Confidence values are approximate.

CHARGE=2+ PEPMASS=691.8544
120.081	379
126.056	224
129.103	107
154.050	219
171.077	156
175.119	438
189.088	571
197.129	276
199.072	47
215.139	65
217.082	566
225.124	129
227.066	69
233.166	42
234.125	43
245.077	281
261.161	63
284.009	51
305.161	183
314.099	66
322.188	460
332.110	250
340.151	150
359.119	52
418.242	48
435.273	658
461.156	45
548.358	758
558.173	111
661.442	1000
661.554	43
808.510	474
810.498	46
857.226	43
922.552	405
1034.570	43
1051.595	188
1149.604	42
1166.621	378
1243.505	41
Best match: SEDENFLLLFR - very strong
PTMs: none
Molecular formula: C63H95N15O20
Explained intensity: 83%
Protein match: Secretagogin (SCGN, O76038)
Organism: Homo sapiens
Order not fixed by the main ion series: S1-E2
Labelled peaks: [(175.119, "y1"), (322.188, "y2"), (435.273, "y3"), (548.358, "y4"), (661.442, "y5"), (808.510, "y6"), (922.552, "y7"), (1051.595, "y8"), (1166.621, "y9"), (217.082, "b2"), (332.110, "b3"), (461.156, "b4"), (305.161, "y2-NH3"), (418.242, "y3-NH3"), (1034.570, "y8-NH3"), (1149.604, "y9-NH3"), (199.072, "b2-H2O"), (314.099, "b3-H2O"), (558.173, "b5-NH3"), (189.088, "a2"), (227.066, "int(ED-H2O)"), (233.166, "int(FL-CO)"), (245.077, "int(ED)"), (261.161, "int(FL)"), (359.119, "int(DEN)"), (120.081, "imm F")]

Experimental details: Material from Homo sapiens was analysed. Fragmented using HCD.